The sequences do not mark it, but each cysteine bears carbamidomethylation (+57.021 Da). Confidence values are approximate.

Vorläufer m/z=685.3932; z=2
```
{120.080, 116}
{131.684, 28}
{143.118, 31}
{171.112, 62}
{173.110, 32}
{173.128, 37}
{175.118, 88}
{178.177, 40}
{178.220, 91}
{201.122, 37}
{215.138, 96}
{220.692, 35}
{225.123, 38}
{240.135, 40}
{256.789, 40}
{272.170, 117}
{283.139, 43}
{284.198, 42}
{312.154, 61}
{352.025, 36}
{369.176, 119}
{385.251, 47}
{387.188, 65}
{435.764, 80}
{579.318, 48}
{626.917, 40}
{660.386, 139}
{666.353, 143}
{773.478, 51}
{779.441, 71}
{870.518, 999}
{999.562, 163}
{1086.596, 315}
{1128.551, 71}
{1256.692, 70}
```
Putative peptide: LGLSEPIFQLPR
How sure: 0.99
Modifications: none
Precursor mass error: -3.4 ppm
Backbone bonds with an ion: 10 of 11
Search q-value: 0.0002
From protein: Mitofusin-1 (MFN1, Q8IWA4)
Organism: Homo sapiens
Precursor neutral mass: 1368.772 Da
Residues whose order the peaks leave open: F8-Q9
Peak annotations: 175.118 = y1, 272.170 = y2, 385.251 = y3, 660.386 = y5, 773.478 = y6, 870.518 = y7, 435.764 = y7++, 999.562 = y8, 1086.596 = y9, 1256.692 = y11, 171.112 = b2, 284.198 = b3, 579.318 = b6-H2O, 143.118 = a2, 173.128 = internal LS-CO, 201.122 = internal LS, 387.188 = internal GLSE, 120.080 = imm(F)

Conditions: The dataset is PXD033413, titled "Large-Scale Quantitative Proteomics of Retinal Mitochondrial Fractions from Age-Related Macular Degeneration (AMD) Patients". Taxon: Homo sapiens. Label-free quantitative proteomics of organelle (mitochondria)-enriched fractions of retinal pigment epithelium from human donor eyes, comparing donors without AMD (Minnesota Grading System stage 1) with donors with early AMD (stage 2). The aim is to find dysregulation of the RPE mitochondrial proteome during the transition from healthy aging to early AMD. Recorded for this sample: material: retinal pigment epithelium, organelle-enriched fraction; clinical group: early AMD (Minnesota Grading System stage 2). Enzyme: trypsin. Data were collected on Orbitrap Fusion Lumos.